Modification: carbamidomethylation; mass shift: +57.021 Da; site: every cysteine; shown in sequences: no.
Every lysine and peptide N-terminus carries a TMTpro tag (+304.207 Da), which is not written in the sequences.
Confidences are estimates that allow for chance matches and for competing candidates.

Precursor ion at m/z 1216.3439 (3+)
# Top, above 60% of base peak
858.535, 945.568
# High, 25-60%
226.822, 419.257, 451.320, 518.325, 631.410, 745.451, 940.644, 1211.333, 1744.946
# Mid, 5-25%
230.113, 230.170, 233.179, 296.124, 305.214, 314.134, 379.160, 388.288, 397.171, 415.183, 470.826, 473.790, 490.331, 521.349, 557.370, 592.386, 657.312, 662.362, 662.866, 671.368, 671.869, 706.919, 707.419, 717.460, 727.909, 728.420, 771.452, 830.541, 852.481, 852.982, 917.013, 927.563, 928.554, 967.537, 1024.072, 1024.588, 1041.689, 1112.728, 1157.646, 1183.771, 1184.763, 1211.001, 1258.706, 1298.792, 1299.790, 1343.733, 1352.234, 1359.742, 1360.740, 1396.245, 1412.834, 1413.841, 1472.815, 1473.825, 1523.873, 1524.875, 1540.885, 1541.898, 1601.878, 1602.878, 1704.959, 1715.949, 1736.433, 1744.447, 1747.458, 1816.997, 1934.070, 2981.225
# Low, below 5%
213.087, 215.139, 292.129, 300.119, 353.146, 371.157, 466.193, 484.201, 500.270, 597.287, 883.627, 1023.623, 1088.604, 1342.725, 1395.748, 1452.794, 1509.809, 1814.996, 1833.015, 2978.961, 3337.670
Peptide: NVLNLSPDTTIEITQYQNDAATGKK
Match probability: 99%
Molecular formula: C141[13C]21H267N35[15N]6O52; Calculated monoisotopic mass: 3646.0035 Da; Mass error: +1.7 ppm; Matched intensity: 61%; Bond coverage: 21 of 24; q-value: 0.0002; Protein match: FecR protein domain-containing protein (Bd2642, Q6MJX4); Protein positions: 72-96; Taxon: Bdellovibrio bacteriovorus; Measured neutral mass: 3646.010 Da; Stretches of unproven order: P7-D8, I13-Q15
Annotation: 451.320 is y1, 883.627 is y2, 940.644 is y3, 470.826 is y3^2, 1041.689 is y4, 521.349 is y4^2, 1112.728 is y5, 1183.771 is y6, 592.386 is y6^2, 1298.792 is y7, 1412.834 is y8, 706.919 is y8^2, 1540.885 is y9, 852.481 is y10^2, 419.257 is b1, 518.325 is b2, 631.410 is b3, 745.451 is b4, 858.535 is b5, 945.568 is b6, 1157.646 is b8, 1258.706 is b9, 1359.742 is b10, 1472.815 is b11, 1601.878 is b12, 1523.873 is y9-17, 1814.996 is y11-17, 728.420 is b4-17, 927.563 is b6-18, 1342.725 is b10-17, 490.331 is a2, 717.460 is a4, 830.541 is a5, 213.087 is internal PD, 215.139 is internal TI, 230.113 is internal TQ, 292.129 is internal QY, 296.124 is internal PDT-18, 300.119 is internal SPD, 314.134 is internal PDT, 415.183 is internal PDTT, 657.312 is internal PDTTIE, 305.214 is intact tag, 707.419 is y8^2+i, 1343.733 is b10-17+i, 1360.740 is b10+i, 1413.841 is y8+i, 1473.825 is b11+i, 1524.875 is y9-17+i, 1602.878 is b12+i

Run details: The sample derives from Bdellovibrio bacteriovorus HD100. Sample conditions: strain: HD100 and K-12 MG1655; material: cell pellet; genotype: wild type; medium: Ca/HEPES buffer. Proteins were subjected to digestion with trypsin. The instrument used was Orbitrap Fusion Lumos.